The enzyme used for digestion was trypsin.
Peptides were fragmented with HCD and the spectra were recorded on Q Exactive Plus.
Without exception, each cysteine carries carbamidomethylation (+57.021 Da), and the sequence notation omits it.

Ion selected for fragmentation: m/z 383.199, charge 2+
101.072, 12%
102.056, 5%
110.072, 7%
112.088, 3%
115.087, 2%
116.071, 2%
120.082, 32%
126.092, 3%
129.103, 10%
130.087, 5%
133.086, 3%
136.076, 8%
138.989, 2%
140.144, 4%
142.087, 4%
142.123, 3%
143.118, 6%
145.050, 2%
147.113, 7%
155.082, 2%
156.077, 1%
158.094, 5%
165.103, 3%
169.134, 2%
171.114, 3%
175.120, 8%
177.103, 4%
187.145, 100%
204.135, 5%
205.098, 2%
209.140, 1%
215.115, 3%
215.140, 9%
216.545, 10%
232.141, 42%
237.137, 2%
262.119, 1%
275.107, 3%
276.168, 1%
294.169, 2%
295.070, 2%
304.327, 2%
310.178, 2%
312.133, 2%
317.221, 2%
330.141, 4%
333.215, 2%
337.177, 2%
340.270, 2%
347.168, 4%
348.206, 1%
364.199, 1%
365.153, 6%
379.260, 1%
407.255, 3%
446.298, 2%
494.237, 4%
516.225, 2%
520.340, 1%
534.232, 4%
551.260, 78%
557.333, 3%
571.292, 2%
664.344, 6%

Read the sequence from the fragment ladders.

Precursor record: m/z 383.199 | charge 2+ | neutral mass 764.383 Da.

We read the y series from the C-terminus, starting from water plus a proton (19.018):
y1 175.120: +156.102 = R
y2 232.141: +57.021 = G
y3 347.168: +115.027 = D
y4 494.237: +147.069 = F
y5 551.260: +57.023 = G
y6 664.344: +113.084 = L/I
Subtracting the last y ion from MH+: 101.05 = T

The matched peptide reads TLGFDGR and has a calculated mass of 764.382 Da. Caveat: nothing in these steps tells L from I.

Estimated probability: 99%
Labelled peaks:
mz,ion
175.120,y1+
232.141,y2+
347.168,y3+
494.237,y4+
551.260,y5+
664.344,y6+
215.140,b2+
158.094,y1-NH3+
215.115,y2-NH3+
330.141,y3-NH3+
534.232,y5-NH3+
187.145,a2+
143.118,LG-CO internal
171.114,LG internal
177.103,GF-CO internal
205.098,GF internal
112.088,imm. R-NH3
120.082,imm. F